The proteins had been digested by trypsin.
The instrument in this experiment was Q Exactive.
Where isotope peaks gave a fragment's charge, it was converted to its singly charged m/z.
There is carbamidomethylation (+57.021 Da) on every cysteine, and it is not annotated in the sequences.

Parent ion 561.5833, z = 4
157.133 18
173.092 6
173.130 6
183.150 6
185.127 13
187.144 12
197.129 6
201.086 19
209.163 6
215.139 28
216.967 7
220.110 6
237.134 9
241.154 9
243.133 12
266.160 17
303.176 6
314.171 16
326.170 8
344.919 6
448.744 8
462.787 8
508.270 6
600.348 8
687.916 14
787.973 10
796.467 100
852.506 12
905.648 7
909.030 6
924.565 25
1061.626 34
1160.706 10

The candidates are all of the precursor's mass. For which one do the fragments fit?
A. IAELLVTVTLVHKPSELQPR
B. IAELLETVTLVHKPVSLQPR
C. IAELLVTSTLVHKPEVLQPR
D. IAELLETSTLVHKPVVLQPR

B, namely IAELLETVTLVHKPVSLQPR. Matched b and y ion counts: 4 for A, 12 for B, 4 for C and 5 for D.

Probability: 0.99
Fragment annotation: 157.133 is a2, 173.092 is int AE-CO, 185.127 is b2, 187.144 is int TL-CO, 197.129 is int PV, 201.086 is int AE, 215.139 is int TL, 237.134 is int VH, 243.133 is int EL, 266.160 is int HK, 314.171 is b3, 462.787 is y8²⁺, 600.348 is y5, 687.916 is y12²⁺, 787.973 is y14²⁺, 796.467 is y7, 852.506 is y15²⁺, 909.030 is y16²⁺, 924.565 is y8, 1061.626 is y9, 1160.706 is y10